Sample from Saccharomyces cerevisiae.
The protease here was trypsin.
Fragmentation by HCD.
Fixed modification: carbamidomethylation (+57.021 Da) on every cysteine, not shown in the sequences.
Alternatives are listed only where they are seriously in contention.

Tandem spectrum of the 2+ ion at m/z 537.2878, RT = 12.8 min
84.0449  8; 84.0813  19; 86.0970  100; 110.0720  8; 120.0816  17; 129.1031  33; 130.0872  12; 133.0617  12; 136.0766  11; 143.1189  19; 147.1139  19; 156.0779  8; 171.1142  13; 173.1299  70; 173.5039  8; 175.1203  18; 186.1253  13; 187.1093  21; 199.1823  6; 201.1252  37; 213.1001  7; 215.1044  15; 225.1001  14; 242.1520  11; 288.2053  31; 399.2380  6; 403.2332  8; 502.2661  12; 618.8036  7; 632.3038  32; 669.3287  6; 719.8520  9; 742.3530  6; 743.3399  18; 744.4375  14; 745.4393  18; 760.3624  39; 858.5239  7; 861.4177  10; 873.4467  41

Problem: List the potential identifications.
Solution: SIIQNDDLR
Certainty: 99%

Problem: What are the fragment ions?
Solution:
ion	m/z
immonium L/I	86.0970
a2	173.1299
y7	873.4467
y6	760.3624
b2	201.1252
y5	632.3038
y2	288.2053
y1	175.1203
y6-NH3	743.3399
int(IQ)	242.1520
y3	403.2332
immonium Q-NH3	84.0449
y6-H2O	742.3530

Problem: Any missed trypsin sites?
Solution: Missed sites: 0.

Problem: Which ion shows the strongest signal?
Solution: The ion observed at m/z 86.0970 is immonium L/I. It represents the immonium ion of leucine or isoleucine.

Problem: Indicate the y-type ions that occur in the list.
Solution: y1, y2, y3, y5, y6 and y7.